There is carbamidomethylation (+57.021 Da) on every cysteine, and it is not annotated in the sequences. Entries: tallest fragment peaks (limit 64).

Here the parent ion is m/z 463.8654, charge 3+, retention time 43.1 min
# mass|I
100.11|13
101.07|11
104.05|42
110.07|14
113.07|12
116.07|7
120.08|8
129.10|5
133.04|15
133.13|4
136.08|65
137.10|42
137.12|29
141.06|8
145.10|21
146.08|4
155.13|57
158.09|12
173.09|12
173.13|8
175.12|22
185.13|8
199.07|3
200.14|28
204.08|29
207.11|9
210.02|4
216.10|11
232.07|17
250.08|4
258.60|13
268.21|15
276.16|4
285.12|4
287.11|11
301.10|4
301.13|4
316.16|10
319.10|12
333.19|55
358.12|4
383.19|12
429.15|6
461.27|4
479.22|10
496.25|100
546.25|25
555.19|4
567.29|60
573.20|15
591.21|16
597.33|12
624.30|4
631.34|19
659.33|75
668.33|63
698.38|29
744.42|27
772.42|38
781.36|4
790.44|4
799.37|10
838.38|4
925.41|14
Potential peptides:
- CASQSGMTAYGTR (99%)
PTMs: only the fixed ones; Calculated mass: 1388.5813 Da; Precursor error: -5.0 ppm; Bond coverage: 9 of 12; Neutral mass: 1388.574 Da; Residues whose order the peaks leave open: C1-A2, Q4-G6
Fragment assignments: 101.07 [immonium Q]; 104.05 [immonium M]; 133.04 [a1]; 136.08 [immonium Y]; 145.10 [internal-TA-CO]; 158.09 [y1-NH3]; 173.09 [internal-TA]; 175.12 [y1]; 204.08 [a2]; 216.10 [internal-SQ]; 232.07 [b2]; 276.16 [y2]; 301.10 [b3-H2O]; 319.10 [b3]; 333.19 [y3]; 429.15 [b4-H2O]; 479.22 [y4-NH3]; 496.25 [y4]; 567.29 [y5]; 573.20 [b6-H2O]; 591.21 [b6]; 668.33 [y6]; 781.36 [y7-H2O]; 799.37 [y7]; 838.38 [y8-H2O]; 925.41 [y9-H2O]

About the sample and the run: Sample source (organism): Homo sapiens. Conditions of this sample: material: cultured cells; method: SILAC triplex (light, medium, heavy), Q Exactive HCD DDA; mixed cell types: embryonic stem cells, embryonic stem cell-derived MSC, bone marrow-derived MSC; extract: cytosolic protein fraction; fraction: 11. The proteins had been digested by trypsin. The data were collected using HCD fragmentation.